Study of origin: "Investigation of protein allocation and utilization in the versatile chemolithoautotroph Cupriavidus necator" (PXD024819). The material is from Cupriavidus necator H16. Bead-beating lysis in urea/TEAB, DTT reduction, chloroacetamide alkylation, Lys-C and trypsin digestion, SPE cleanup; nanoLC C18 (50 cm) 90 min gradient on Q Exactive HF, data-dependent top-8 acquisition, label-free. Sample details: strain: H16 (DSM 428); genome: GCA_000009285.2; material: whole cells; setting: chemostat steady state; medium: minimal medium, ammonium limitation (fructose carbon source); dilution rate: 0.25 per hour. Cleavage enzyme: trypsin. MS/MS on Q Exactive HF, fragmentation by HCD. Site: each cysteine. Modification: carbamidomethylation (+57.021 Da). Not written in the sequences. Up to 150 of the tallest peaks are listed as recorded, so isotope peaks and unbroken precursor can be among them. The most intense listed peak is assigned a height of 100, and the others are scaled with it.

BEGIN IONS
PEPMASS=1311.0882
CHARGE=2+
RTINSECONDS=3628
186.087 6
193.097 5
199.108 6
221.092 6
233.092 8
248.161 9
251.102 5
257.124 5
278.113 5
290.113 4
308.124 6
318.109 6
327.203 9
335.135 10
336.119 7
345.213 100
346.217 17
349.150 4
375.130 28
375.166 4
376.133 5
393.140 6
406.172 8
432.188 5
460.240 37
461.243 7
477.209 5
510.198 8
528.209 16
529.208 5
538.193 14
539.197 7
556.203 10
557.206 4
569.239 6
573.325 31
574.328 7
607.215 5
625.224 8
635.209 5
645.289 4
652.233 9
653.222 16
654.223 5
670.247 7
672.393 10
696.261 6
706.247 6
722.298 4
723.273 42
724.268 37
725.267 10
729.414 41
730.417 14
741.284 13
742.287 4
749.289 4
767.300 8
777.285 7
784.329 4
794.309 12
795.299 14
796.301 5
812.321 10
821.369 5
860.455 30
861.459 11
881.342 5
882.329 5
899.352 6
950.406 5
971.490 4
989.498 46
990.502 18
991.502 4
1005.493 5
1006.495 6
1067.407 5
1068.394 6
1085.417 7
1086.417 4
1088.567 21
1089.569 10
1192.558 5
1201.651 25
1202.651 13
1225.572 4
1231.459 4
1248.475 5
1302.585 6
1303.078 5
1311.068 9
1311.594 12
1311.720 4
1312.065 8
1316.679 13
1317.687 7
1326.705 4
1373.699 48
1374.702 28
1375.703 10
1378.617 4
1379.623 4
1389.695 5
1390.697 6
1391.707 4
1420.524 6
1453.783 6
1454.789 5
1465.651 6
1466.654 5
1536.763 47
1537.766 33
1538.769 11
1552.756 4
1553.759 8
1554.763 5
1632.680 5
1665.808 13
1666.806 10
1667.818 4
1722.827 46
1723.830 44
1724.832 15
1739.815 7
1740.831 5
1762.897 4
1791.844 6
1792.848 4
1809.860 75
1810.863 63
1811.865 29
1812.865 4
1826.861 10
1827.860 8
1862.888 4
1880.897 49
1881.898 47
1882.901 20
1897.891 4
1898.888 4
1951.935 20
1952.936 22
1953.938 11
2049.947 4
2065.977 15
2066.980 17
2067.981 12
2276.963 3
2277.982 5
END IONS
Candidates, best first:
1. GN[Deamidated]YGYNAASGEYGDLVEMGVLDPTK: 95%
Elemental formula: C114H169N27O42S
Theoretical neutral mass: 2620.1639 Da
Explained intensity: 83%
Cleavages seen: 21 of 24
Order not fixed by the main ion series: G1-Y3, T24-K25
Matched peaks:
mz,ion
248.161,y2 +TK
345.213,y3 +P
460.240,y4 +D
573.325,y5 +L
672.393,y6 +V
729.414,y7 +G
860.455,y8 +M
989.498,y9 +E
1088.567,y10 +V
1201.651,y11 +L
1316.679,y12 +D
1373.699,y13 +G
1536.763,y14 +Y
1665.808,y15 +E
1722.827,y16 +G
1809.860,y17 +S
1880.897,y18 +A
1951.935,y19 +A
2065.977,y20 +N
336.119,b3 +GN[Deamidated]Y
393.140,b4 +G
556.203,b5 +Y
670.247,b6 +N
741.284,b7 +A
812.321,b8 +A
899.352,b9 +S
1085.417,b11 +GE
1248.475,b12 +Y
1420.524,b14 +GD
1632.680,b16 +LV
2276.963,b22
327.203,y3-H2O
971.490,y9-H2O
1791.844,y17-H2O
1862.888,y18-H2O
318.109,b3-H2O
375.130,b4-H2O
538.193,b5-H2O
652.233,b6-H2O
653.222,b6-NH3
723.273,b7-H2O
794.309,b8-H2O
795.299,b8-NH3
881.342,b9-H2O
882.329,b9-NH3
1067.407,b11-H2O
1068.394,b11-NH3
1231.459,b12-NH3
308.124,a3
528.209,a5
784.329,a8
1302.585,p-NH3^2
186.087,NA internal
193.097,YG-CO internal
199.108,PT internal
221.092,YG internal
257.124,NAA internal
278.113,YN internal
335.135,GYN internal
349.150,YNA internal
406.172,GYNA internal
346.217,y3 isotope
376.133,b4-H2O isotope
461.243,y4 isotope
529.208,a5 isotope
539.197,b5-H2O isotope
557.206,b5 isotope
574.328,y5 isotope
654.223,b6-NH3 isotope
730.417,y7 isotope
742.287,b7 isotope
796.301,b8-NH3 isotope
861.459,y8 isotope
990.502,y9 isotope
991.502,y9 2nd isotope
1086.417,b11 isotope
1089.569,y10 isotope
1202.651,y11 isotope
1303.078,p-NH3^2 isotope
1317.687,y12 isotope
1374.702,y13 isotope
1375.703,y13 2nd isotope
1537.766,y14 isotope
1538.769,y14 2nd isotope
1666.806,y15 isotope
1667.818,y15 2nd isotope
1723.830,y16 isotope
1724.832,y16 2nd isotope
1792.848,y17-H2O isotope
1810.863,y17 isotope
1811.865,y17 2nd isotope
1812.865,y17 3rd isotope
1881.898,y18 isotope
1882.901,y18 2nd isotope
1952.936,y19 isotope
1953.938,y19 2nd isotope
2066.980,y20 isotope
2067.981,y20 2nd isotope
2277.982,b22 isotope